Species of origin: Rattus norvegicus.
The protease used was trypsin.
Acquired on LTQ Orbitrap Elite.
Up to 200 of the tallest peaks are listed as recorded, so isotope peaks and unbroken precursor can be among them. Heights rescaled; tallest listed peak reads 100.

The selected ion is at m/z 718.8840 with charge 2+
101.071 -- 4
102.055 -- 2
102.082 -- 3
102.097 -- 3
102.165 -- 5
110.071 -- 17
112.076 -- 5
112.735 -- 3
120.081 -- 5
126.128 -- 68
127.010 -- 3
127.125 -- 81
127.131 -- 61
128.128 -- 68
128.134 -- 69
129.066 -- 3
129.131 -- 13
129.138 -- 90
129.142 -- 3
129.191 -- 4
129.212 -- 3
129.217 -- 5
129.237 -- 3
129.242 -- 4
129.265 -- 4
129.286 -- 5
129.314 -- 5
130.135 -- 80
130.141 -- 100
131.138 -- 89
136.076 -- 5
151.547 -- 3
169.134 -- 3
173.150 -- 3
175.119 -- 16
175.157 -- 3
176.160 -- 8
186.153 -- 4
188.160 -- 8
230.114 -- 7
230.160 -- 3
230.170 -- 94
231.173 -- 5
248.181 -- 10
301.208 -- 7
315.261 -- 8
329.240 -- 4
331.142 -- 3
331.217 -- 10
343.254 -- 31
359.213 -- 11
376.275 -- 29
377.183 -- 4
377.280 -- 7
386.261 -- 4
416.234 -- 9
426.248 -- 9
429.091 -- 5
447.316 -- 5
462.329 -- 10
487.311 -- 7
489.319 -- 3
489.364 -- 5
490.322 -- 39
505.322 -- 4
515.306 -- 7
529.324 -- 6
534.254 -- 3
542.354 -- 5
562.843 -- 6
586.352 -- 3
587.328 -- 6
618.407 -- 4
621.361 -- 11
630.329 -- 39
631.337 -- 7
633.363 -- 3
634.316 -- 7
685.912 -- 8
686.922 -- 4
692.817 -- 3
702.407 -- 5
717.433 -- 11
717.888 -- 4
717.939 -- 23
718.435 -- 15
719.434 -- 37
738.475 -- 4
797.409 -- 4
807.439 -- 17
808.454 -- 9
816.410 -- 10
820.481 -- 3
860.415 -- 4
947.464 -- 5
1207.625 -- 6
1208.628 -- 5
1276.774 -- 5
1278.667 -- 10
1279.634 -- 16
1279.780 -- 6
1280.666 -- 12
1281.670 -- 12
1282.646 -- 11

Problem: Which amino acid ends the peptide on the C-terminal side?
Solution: Lysine, symbol K.

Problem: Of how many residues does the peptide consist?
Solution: It has 8 residues.

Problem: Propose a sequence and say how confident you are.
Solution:
- [TMT6plex]-EGVDWMNK[TMT6plex]	0.99

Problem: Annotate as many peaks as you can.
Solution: 102.055 E immonium; 126.128 reporter; 127.125 reporter; 127.131 reporter; 128.128 reporter; 128.134 reporter; 129.131 reporter; 129.138 reporter; 129.142 reporter; 130.135 reporter; 130.141 reporter; 131.138 reporter; 230.170 whole tag; 231.173 whole tag M+1; 331.217 a1; 359.213 b1; 376.275 y1; 377.280 y1 M+1; 416.234 b2; 487.311 a3; 490.322 y2; 515.306 b3; 621.361 y3; 630.329 b4; 631.337 b4 M+1; 807.439 y4; 816.410 b5; 947.464 b6

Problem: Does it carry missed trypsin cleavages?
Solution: No site was missed.

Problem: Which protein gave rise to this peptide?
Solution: NADH dehydrogenase [ubiquinone] flavoprotein 1, mitochondrial (Ndufv1, A0A8I6ALF5), residues 387 to 394.

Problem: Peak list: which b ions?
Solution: b1, b2, b3, b4, b5 and b6.

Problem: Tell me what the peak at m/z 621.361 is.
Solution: The peak at m/z 621.361 is the ion y3, which here means the last 3 residues (MNK), charge 1+.